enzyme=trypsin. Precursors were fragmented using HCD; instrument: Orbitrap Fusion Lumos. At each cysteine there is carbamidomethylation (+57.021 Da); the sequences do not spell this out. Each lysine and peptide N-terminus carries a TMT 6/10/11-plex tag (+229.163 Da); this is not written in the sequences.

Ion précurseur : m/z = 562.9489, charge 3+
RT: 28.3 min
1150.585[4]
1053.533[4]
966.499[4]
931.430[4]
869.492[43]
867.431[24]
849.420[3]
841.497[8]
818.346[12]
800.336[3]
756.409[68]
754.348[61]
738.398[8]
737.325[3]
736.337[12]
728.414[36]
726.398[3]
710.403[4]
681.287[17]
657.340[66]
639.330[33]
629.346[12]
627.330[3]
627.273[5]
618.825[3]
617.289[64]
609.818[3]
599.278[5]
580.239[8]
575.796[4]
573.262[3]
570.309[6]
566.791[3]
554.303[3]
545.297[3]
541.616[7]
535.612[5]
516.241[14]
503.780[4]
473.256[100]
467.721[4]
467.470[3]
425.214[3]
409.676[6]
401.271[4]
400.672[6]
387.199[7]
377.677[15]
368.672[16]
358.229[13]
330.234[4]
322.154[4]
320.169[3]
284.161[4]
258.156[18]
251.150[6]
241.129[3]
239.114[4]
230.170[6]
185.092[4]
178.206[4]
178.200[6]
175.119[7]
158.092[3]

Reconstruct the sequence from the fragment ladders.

The precursor ion (m/z 562.9489, charge 3+) has a neutral mass of 1685.825 Da.

y-ion series, C-terminus onward, starting at 19.018 (water plus a proton):
y1 175.119: +156.101 = R
y2 322.154: +147.035 = M(+15.99)
y4 580.239: +258.085 = tentatively E + E
y5 681.287: +101.048 = T
y6 818.346: +137.059 = H
y7 931.430: +113.084 = L/I
From the last y ion to the whole peptide (MH+): 755.40 = an unassigned stretch

For the b series, read from the N-terminus and start from a proton (1.007):
b1 358.229: +357.222 = Q with the terminal +229.16
b2 473.256: +115.027 = D
b3 570.309: +97.053 = P
b4 657.340: +87.031 = S
b5 756.409: +99.069 = V
b6 869.492: +113.083 = L/I

From these steps alone: QDPSVLHT{258.085}M(+15.99)R. Leu and Ile weigh the same, so both are written L.

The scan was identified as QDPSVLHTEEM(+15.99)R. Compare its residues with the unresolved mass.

258.085 Da is EE, whose residues add up to 258.085.
The whole peptide comes to 1685.825 Da, against 1685.825 measured.

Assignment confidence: confident
Marked peaks:
175.119: y1
322.154: y2
580.239: y4
681.287: y5
818.346: y6
409.676: y6++
931.430: y7
358.229: b1
473.256: b2
570.309: b3
657.340: b4
756.409: b5
869.492: b6
503.780: b7++
554.303: b8++
618.825: b9++
158.092: y1-NH3
258.156: y2-CH4SO
387.199: y3-CH4SO
516.241: y4-CH4SO
617.289: y5-CH4SO
754.348: y6-CH4SO
800.336: y6-H2O
377.677: y6-CH4SO++
400.672: y6-H2O++
867.431: y7-CH4SO
966.499: y8-CH4SO
1053.533: y9-CH4SO
1150.585: y10-CH4SO
599.278: y10-NH3++
639.330: b4-H2O
738.398: b5-H2O
545.297: b8-H2O++
609.818: b9-H2O++
330.234: a1
629.346: a4
728.414: a5
841.497: a6
541.616: parent-CH4SO+++
185.092: int. PS
239.114: int. HT
251.150: int. LH
284.161: int. PSV
230.170: tag ion